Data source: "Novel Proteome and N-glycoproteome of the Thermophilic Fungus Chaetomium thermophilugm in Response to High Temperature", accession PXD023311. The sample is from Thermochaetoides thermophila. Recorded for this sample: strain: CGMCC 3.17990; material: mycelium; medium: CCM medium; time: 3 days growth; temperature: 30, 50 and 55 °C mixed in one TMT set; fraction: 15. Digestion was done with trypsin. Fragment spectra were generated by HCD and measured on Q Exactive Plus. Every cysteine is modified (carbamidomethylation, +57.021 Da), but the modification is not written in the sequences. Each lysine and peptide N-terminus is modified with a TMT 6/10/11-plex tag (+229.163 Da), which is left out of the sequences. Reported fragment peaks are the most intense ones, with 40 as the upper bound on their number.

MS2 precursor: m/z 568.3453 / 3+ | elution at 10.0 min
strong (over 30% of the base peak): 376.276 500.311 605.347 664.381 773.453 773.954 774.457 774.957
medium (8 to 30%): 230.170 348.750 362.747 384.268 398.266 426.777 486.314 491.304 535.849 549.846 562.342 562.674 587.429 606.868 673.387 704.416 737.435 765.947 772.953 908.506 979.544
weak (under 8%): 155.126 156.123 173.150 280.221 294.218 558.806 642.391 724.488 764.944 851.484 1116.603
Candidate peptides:
1. KHAGFVNDK [0.99]
Mods: only the fixed ones | Calculated monoisotopic mass: 1702.0135 Da | Intensity explained: 48% | Bonds covered: 8 of 8 | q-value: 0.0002 | Protein: Putative 60S ribosomal protein (CTHT_0070250, G0SHJ6) | Residues: 42-50
Explained peaks: {"tag ion": 230.170, "b1++": 294.218, "b2++": 362.747, "y1": 376.276, "b3++": 398.266, "b4++": 426.777, "y2": 491.304, "b5++": 500.311, "b6++": 549.846, "y8++": 558.806, "prec-H2O+++": 562.342, "prec-NH3+++": 562.674, "b1": 587.429, "y3": 605.347, "b7++": 606.868, "b8++": 664.381, "y4": 704.416, "b2": 724.488, "y5": 851.484, "y6": 908.506, "y7": 979.544, "y8": 1116.603}